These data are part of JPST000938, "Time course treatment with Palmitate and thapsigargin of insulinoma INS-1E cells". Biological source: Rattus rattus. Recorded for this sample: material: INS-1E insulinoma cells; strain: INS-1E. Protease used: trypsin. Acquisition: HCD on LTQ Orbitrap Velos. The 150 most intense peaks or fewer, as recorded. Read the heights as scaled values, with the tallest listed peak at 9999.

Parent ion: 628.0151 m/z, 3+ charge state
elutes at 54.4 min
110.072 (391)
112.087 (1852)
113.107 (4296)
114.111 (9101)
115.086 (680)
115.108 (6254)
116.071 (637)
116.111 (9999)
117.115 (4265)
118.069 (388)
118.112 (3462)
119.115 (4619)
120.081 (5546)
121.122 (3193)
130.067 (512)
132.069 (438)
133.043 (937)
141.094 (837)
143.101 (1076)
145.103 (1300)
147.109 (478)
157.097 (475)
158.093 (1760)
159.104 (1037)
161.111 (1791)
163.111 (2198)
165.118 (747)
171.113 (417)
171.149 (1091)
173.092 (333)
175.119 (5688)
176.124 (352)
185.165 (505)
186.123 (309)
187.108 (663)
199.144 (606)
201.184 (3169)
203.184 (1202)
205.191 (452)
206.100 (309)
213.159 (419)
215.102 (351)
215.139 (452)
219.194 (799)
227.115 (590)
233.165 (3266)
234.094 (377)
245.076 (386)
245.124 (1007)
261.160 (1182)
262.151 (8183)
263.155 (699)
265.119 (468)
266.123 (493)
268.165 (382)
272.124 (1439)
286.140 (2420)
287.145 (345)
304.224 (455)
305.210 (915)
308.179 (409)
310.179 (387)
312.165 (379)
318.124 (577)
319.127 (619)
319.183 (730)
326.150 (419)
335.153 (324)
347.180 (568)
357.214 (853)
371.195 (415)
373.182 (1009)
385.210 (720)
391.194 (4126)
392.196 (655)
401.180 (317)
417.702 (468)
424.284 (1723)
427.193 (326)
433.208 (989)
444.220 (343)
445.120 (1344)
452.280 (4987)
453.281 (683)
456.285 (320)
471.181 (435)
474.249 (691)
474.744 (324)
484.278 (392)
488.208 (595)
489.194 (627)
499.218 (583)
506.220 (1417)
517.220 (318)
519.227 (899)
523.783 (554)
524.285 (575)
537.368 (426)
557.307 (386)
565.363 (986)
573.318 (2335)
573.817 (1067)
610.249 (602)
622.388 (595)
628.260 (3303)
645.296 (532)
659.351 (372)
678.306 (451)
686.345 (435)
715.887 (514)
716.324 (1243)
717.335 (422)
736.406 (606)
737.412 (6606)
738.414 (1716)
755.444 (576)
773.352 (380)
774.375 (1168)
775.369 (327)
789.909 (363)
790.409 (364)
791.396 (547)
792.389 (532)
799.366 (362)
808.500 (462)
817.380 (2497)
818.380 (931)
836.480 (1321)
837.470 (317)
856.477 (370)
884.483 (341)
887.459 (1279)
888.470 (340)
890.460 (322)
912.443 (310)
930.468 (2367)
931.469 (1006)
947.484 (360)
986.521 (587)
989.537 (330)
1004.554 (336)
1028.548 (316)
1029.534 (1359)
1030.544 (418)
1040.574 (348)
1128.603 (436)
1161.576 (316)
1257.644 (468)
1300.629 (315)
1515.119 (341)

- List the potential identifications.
  [+304.2054]-FLGDVVLTARDESR
ID confidence: 99%

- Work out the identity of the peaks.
  175.119,y1 +R
262.151,y2 +S
391.194,y3 +E
506.220,y4 +D
417.702,y7(2+) +TAR
947.484,y8 +L
474.249,y8(2+)
523.783,y9(2+) +V
573.318,y10(2+) +V
659.351,y12(2+) +GD
715.887,y13(2+) +L
452.280,b1 +[+304.2054]-F
565.363,b2 +L
622.388,b3 +G
737.412,b4 +D
836.480,b5 +V
158.093,y1-NH3
245.124,y2-NH3
373.182,y3-H2O
488.208,y4-H2O
489.194,y4-NH3
645.296,y5-NH3
716.324,y6-NH3
817.380,y7-NH3
930.468,y8-NH3
1028.548,y9-H2O
1029.534,y9-NH3
1128.603,y10-NH3
424.284,a1
537.368,a2
171.113,internal LG
171.149,internal VV-CO
173.092,internal TA
185.165,internal VL-CO
187.108,internal DV-CO
199.144,internal VV
213.159,internal VL
215.102,internal DV
215.139,internal LT
245.076,internal DE
272.124,internal GDV
286.140,internal LGD
371.195,internal GDVV
385.210,internal LGDV
401.180,internal RDE
444.220,internal TARD
112.087,imm R-NH3
305.210,whole tag
113.107,reporter ion
114.111,reporter ion
115.108,reporter ion
116.111,reporter ion
117.115,reporter ion
118.112,reporter ion
119.115,reporter ion
121.122,reporter ion
176.124,y1+i
263.155,y2+i
287.145,internal LGD+i
392.196,y3+i
453.281,b1+i
474.744,y8(2+)+i
524.285,y9(2+)+i
573.817,y10(2+)+i
717.335,y6-NH3+i
738.414,b4+i
818.380,y7-NH3+i
837.470,b5+i
931.469,y8-NH3+i
1030.544,y9-NH3+i

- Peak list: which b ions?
  b1, b2, b3, b4 and b5.

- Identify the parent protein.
  Carbonyl reductase [NADPH] 1 (Cbr1, P47727, Rattus norvegicus), residues 29 to 42; it is shared, with other genes numbering 1.

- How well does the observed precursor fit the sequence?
  Theoretical m/z 628.0160; mass error -1.5 ppm.